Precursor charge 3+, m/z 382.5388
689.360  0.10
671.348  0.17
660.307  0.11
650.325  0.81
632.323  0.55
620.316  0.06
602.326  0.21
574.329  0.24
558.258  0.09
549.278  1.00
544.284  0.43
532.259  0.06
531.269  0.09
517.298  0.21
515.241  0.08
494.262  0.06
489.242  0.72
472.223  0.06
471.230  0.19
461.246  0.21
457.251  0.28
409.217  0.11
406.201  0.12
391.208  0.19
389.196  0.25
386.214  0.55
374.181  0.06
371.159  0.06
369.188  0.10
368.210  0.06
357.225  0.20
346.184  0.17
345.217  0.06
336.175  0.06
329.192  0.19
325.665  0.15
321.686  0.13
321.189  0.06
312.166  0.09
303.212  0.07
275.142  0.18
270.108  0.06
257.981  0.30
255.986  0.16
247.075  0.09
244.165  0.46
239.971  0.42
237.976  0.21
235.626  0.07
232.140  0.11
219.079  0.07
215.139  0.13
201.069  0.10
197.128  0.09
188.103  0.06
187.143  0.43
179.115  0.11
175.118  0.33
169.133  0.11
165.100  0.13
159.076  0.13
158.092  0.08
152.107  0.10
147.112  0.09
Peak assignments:
b2^2+ 158.092
y3^2+ 165.100
y1 175.118
y2 232.140
y3-NH3 312.166
y3 329.192
b6-H2O^2+ 336.175
y4-NH3 369.188
y4 386.214
y5 457.251
a4 461.246
b4-H2O 471.230
b4 489.242
y6 544.284
a5 574.329
b5 602.326
b6-H2O 671.348
b6 689.360
Rank 1: [Carbamidomethyl]-RTSSISAGPGR
Estimated confidence: weak

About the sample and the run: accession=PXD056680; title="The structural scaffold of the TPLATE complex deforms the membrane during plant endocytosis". In terms of species, the sample is from Arabidopsis thaliana. Digest: trypsin.